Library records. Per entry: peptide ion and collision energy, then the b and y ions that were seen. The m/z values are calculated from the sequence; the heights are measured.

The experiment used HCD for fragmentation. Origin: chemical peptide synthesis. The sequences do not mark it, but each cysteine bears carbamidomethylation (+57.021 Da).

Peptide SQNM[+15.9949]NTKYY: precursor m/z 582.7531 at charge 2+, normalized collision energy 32
182.08  0.638 = y1
216.10  1.000 = b2
330.14  0.149 = b3
345.14  0.633 = y2
410.68  0.023 = b7++
473.24  0.360 = y3
475.21  0.051 = y7++
477.18  0.292 = b4
574.29  0.171 = y4
591.22  0.060 = b5
688.33  0.234 = y5
692.27  0.170 = b6
820.36  0.065 = b7
835.37  0.260 = y6
949.41  0.524 = y7
983.43  0.107 = b8

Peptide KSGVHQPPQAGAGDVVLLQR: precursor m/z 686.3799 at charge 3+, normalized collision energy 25
175.12  0.036 = y1
216.13  0.007 = b2
303.18  0.068 = y2
314.71  0.005 = y5++
319.17  0.028 = b6++
367.70  0.056 = b7++
372.22  0.026 = b4
416.26  0.114 = y3
480.26  0.319 = b9++
485.79  0.011 = y9++
509.28  0.100 = b5
514.30  0.009 = y10++
515.78  0.352 = b10++
529.35  0.231 = y4
544.29  0.236 = b11++
549.82  0.034 = y11++
579.80  0.414 = b12++
608.32  0.122 = b13++
628.41  0.346 = y5
637.34  0.487 = b6
662.37  0.104 = y13++
665.83  0.265 = b14++
710.90  1.000 = y14++
715.36  0.290 = b15++
727.48  0.128 = y6
734.39  0.034 = b7
764.90  0.130 = b16++
774.93  0.029 = y15++
821.44  0.067 = b17++
842.51  0.096 = y7
877.98  0.027 = b18++
899.53  0.323 = y8
921.50  0.023 = y18++
959.51  0.045 = b9
965.02  0.068 = y19++
970.57  0.097 = y9
1027.59  0.202 = y10
1030.54  0.043 = b10
1087.56  0.019 = b11
1098.63  0.125 = y11
1158.60  0.012 = b12
1226.69  0.012 = y12
1323.74  0.014 = y13
1330.65  0.008 = b14
1420.79  0.020 = y14

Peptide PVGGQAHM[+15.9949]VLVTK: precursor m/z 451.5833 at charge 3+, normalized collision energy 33
147.11  0.616 = y1
197.13  0.423 = b2
248.16  1.000 = y2
254.15  0.061 = b3
324.17  0.219 = b7++
347.23  0.223 = y3
397.68  0.425 = b8++
422.24  0.148 = y7++
439.23  0.036 = b5
447.22  0.479 = b9++
457.76  0.089 = y8++
460.31  0.131 = y4
503.76  0.182 = b10++
510.27  0.086 = b6
521.79  0.039 = y9++
550.30  0.137 = y10++
559.38  0.138 = y5
578.81  0.838 = y11++
628.34  0.380 = y12++
647.33  0.061 = b7
706.42  0.165 = y6
843.48  0.165 = y7
893.43  0.047 = b9
914.51  0.086 = y8

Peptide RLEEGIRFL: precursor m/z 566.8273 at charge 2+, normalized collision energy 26
132.10  0.111 = y1
270.19  0.058 = b2
279.17  0.232 = y2
399.24  0.317 = b3
427.75  1.000 = b7++
501.28  0.296 = b8++
528.28  0.459 = b4
585.30  0.117 = b5
605.38  0.489 = y5
698.38  0.261 = b6
734.42  0.283 = y6
863.46  0.165 = y7
976.55  0.279 = y8

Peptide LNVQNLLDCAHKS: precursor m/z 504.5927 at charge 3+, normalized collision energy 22
228.13  0.441 = b2
234.14  0.036 = y2
301.64  0.025 = y5++
327.20  0.079 = b3
359.15  0.036 = y6++
371.20  0.023 = y3
415.69  0.054 = y7++
442.24  0.012 = y4
455.26  0.029 = b4
472.24  0.032 = y8++
529.26  0.227 = y9++
569.30  0.068 = b5
593.29  0.288 = y10++
602.27  0.053 = y5
639.82  0.005 = b11++
642.82  1.000 = y11++
682.39  0.058 = b6
699.84  0.598 = y12++
717.30  0.151 = y6
830.38  0.092 = y7
943.47  0.026 = y8
1057.51  0.043 = y9

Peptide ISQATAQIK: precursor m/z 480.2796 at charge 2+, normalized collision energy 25
147.11  0.099 = y1
201.12  0.448 = b2
260.20  0.095 = y2
280.67  0.041 = y5++
316.19  0.002 = y6++
329.18  0.086 = b3
380.22  0.416 = y7++
388.26  0.080 = y3
400.22  0.101 = b4
423.74  0.324 = y8++
459.29  0.185 = y4
501.27  0.014 = b5
560.34  0.481 = y5
572.30  0.009 = b6
631.38  1.000 = y6
700.36  0.033 = b7
759.44  0.654 = y7
813.45  0.018 = b8
846.47  0.906 = y8

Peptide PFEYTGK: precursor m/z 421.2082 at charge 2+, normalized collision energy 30
147.11  0.198 = y1
204.13  0.308 = y2
245.13  0.248 = b2
305.18  0.421 = y3
372.68  0.012 = y6++
374.17  0.181 = b3
468.25  0.351 = y4
537.23  0.043 = b4
597.29  0.558 = y5
638.28  0.009 = b5
695.30  0.010 = b6
744.36  1.000 = y6

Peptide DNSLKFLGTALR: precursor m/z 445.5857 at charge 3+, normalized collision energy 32
175.12  0.196 = y1
180.12  0.008 = y3++
230.08  0.170 = b2
230.65  0.027 = y4++
288.20  0.152 = y2
317.11  0.074 = b3
359.24  0.320 = y3
430.19  0.052 = b4
453.28  0.123 = y8++
460.29  0.226 = y4
509.82  0.019 = y9++
517.31  1.000 = y5
553.34  0.058 = y10++
558.29  0.027 = b5
610.36  0.012 = y11++
630.39  0.286 = y6
705.36  0.177 = b6
777.46  0.359 = y7
818.44  0.008 = b7
875.46  0.006 = b8
905.56  0.060 = y8

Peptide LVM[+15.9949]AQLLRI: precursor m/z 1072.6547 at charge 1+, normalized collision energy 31
213.16  0.047 = b2
288.20  0.057 = y2
360.20  0.102 = b3
401.29  0.073 = y3
431.23  0.081 = b4
514.37  0.056 = y4
559.29  0.190 = b5
642.43  0.099 = y5
672.37  0.239 = b6
713.47  0.235 = y6
785.46  0.060 = b7
941.56  0.160 = b8
959.57  1.000 = y8